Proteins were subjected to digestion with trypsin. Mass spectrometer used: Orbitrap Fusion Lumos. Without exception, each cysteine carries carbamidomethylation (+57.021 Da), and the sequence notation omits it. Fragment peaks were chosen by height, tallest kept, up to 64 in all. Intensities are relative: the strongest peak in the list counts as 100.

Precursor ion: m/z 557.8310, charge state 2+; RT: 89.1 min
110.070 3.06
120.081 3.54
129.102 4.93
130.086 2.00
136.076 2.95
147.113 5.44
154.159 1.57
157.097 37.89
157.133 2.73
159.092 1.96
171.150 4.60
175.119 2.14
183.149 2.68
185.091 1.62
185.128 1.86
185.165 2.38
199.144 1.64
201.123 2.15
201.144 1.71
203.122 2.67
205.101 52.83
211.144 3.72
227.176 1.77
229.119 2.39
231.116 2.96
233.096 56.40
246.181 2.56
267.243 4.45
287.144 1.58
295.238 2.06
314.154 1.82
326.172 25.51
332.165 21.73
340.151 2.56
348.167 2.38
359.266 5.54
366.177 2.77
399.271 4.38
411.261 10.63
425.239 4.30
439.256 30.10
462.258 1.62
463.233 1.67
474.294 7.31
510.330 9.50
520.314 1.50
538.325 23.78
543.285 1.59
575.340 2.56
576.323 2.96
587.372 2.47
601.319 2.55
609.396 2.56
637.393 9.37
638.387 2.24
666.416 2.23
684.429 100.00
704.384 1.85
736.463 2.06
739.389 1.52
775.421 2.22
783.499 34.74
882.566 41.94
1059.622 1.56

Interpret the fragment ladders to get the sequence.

Precursor (2+) at m/z 557.8310: neutral mass 1113.647 Da.

The y ions, taken from the C-terminus, build up from water plus a proton (19.018):
y1 147.113: +128.095 = K
y2 246.181: +99.068 = V
y3 359.266: +113.085 = L/I
y4 474.294: +115.028 = D
y5 587.372: +113.078 = L/I
y6 684.429: +97.057 = P
y7 783.499: +99.070 = V
y8 882.566: +99.067 = V
From: last y ion; to: whole peptide (MH+); difference: 232.09 = a gap, perhaps M + T

From the N-terminus, the b series, with one proton (1.007) as its origin:
b2 233.096: +232.089 = a gap, perhaps M + T
b3 332.165: +99.069 = V

These steps get as far as [232.089 Da]VVPLDLVK, leaving the gaps open. Leu and Ile weigh the same, so both are written L.

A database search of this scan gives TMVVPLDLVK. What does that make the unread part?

Gap 232.089 -> TM (232.088)
Peptide mass: 1113.647 Da (calculated).

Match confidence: 0.99
Fragment matches: y1-H2O = 129.102, y1-NH3 = 130.086, y1 = 147.113, internal VV-CO = 171.150, internal PL-CO = 183.149, internal VV = 199.144, internal LD-CO = 201.123, internal MV-CO = 203.122, a2 = 205.101, internal PL = 211.144, internal LD = 229.119, internal MV = 231.116, b2 = 233.096, y2 = 246.181, b3-H2O = 314.154, internal PLD = 326.172, b3 = 332.165, y3 = 359.266, internal VPLD = 425.239, internal PLDL = 439.256, y4 = 474.294, internal PLDLV = 538.325, y5 = 587.372, y6-H2O = 666.416, y6 = 684.429, y7 = 783.499, y8 = 882.566